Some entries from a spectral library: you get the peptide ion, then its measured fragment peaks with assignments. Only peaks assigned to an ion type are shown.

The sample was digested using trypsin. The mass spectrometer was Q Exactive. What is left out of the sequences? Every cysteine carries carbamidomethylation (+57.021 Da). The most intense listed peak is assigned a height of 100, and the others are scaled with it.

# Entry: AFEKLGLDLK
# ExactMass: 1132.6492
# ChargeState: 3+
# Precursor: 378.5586
    120.081(100) [F immonium]
    129.103(68) [y1-H2O]
    260.198(23) [y2]
    147.113(22) [y1]
    191.118(22) [a2]
    130.087(15) [y1-NH3]
    658.416(13) [y6]
    286.141(13) [int(GLD)]
    240.135(13) [int(EK-H2O)]
    545.329(12) [y5]
    399.225(11) [int(LGLD)]
    249.124(8) [int(FE-CO)]
    375.224(6) [y3]
    171.113(6) [int(LG)]
    527.321(5) [y5-H2O]
    786.507(5) [y7]
    371.230(5) [int(EKL)]
    353.219(4) [int(EKL-H2O)]
    201.124(3) [int(LD-CO)]
    143.118(3) [int(LG-CO)]
    242.187(3) [y2-H2O]
    219.113(2) [b2]
    102.056(2) [E immonium]
    229.119(2) [int(LD)]
    518.299(2) [int(FEKL)]
    258.146(2) [int(EK)]
    277.118(2) [int(FE)]
    284.197(1) [int(LGL)]
Probability: 0.99

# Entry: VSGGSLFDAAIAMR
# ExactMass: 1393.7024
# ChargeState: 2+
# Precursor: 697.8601
    120.082(100) [F immonium]
    894.452(72) [y8]
    632.357(57) [y6]
    747.383(39) [y7]
    175.120(22) [y1]
    1007.527(18) [y9]
    1208.611(16) [y12]
    1295.638(14) [y13]
    202.083(13) [int(SGG)]
    159.114(13) [a2]
    561.320(13) [y5]
    377.196(11) [y3]
    233.165(9) [int(LF-CO)]
    1151.592(8) [y11]
    1094.559(8) [y10]
    490.279(8) [y4]
    187.108(8) [b2]
    145.061(7) [int(SG)]
    173.129(7) [int(SL-CO)]
    201.124(6) [int(SL)]
    360.170(6) [y3-NH3]
    158.093(6) [y1-NH3]
    187.072(5) [int(DA)]
    169.097(5) [b2-H2O]
    289.114(4) [int(SGGS)]
    258.108(4) [int(DAA)]
    334.138(4) [int(FDA)]
    184.071(4) [int(SGG-H2O)]
    261.160(4) [int(LF)]
    306.161(3) [y2]
    226.119(3) [b3-H2O]
    185.130(3) [int(AI)]
    256.166(2) [int(AAI)]
    183.114(2) [int(SL-H2O)]
    405.175(2) [int(FDAA)]
    370.176(2) [b5-H2O]
    371.193(1) [int(DAAI)]
Probability: 0.99

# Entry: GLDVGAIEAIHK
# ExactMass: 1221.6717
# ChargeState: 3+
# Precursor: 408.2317
    143.118(100) [a2]
    187.108(89) [int(DV-CO)]
    110.072(37) [H immonium]
    284.172(32) [y2]
    266.162(21) [y2-H2O]
    838.482(21) [y8]
    272.125(19) [int(DVG)]
    215.103(16) [int(DV)]
    215.139(15) [int(IE-CO)]
    171.113(14) [b2]
    597.340(12) [y5]
    710.418(10) [y6]
    468.294(10) [y4]
    442.230(9) [b5]
    243.134(8) [int(IE)]
    129.103(8) [y1-H2O]
    251.151(6) [int(IH)]
    157.134(6) [int(AI-CO)]
    314.171(6) [int(AIE)]
    343.162(5) [int(DVGA)]
    286.141(5) [b3]
    147.113(5) [y1]
    579.328(4) [y5-H2O]
    451.230(4) [int(EAIH)]
    397.256(4) [y3]
    130.086(4) [y1-NH3]
    242.150(4) [int(GAI)]
    157.097(4) [int(VG)]
    101.071(4) [int(GA-CO)]
    228.134(3) [int(VGA)]
    185.129(3) [int(AI)]
    129.066(2) [int(GA)]
    322.187(2) [int(AIH)]
    371.191(2) [int(GAIE)]
    419.743(1) [y8²⁺]
    229.119(1) [int(LD)]
    355.716(1) [y6²⁺]
    223.154(1) [int(IH-CO)]
    201.088(1) [int(EA)]
Probability: 0.99

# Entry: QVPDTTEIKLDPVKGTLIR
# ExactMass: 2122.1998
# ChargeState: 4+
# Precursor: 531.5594
    883.575(100) [y8]
    687.453(66) [y6]
    559.358(63) [y5]
    200.140(51) [a2]
    213.087(28) [int(PD)]
    185.092(22) [int(PD-CO)]
    169.134(19) [int(VP-CO)]
    998.603(19) [y9]
    1239.769(18) [y11]
    175.120(16) [y1]
    210.124(14) [b2-H2O]
    314.135(13) [int(PDT)]
    544.227(12) [int(PDTTE)]
    1111.685(10) [y10]
    786.524(9) [y7]
    231.098(8) [int(TE)]
    197.129(8) [int(VP)]
    1352.858(7) [y12]
    228.135(6) [b2]
    357.214(6) [int(KLD)]
    657.308(6) [int(PDTTEI)]
    102.056(5) [E immonium]
    502.335(5) [y4]
    101.071(5) [a1]
    447.173(4) [int(DTTE)]
    242.187(4) [int(IK)]
    332.148(4) [int(TTE)]
    296.124(4) [int(PDT-H2O)]
    271.176(4) [y2-NH3]
    203.103(3) [int(TT)]
    670.423(3) [y6-NH3]
    842.493(3) [y15²⁺]
    335.718(3) [y6-NH3²⁺]
    753.337(3) [b7-H2O]
    470.296(3) [int(IKLD)]
    211.108(2) [b2-NH3]
    325.224(2) [int(PVK)]
    288.202(2) [y2]
    215.140(2) [int(TL)]
    217.082(2) [int(DT)]
    995.508(2) [b9-NH3]
    865.563(2) [y8-H2O]
    158.092(2) [y1-NH3]
    401.286(2) [y3]
    415.184(1) [int(PDTT)]
    741.462(1) [y13²⁺]
    541.345(1) [y5-H2O]
    981.574(1) [y9-NH3]
    101.108(1) [K immonium]
    454.267(1) [int(KLDP)]
    900.010(1) [y16²⁺]
    189.087(1) [int(DT-CO)]
    542.333(1) [y5-NH3]
    199.072(1) [int(DT-H2O)]
    344.185(1) [int(TEI)]
Probability: 0.99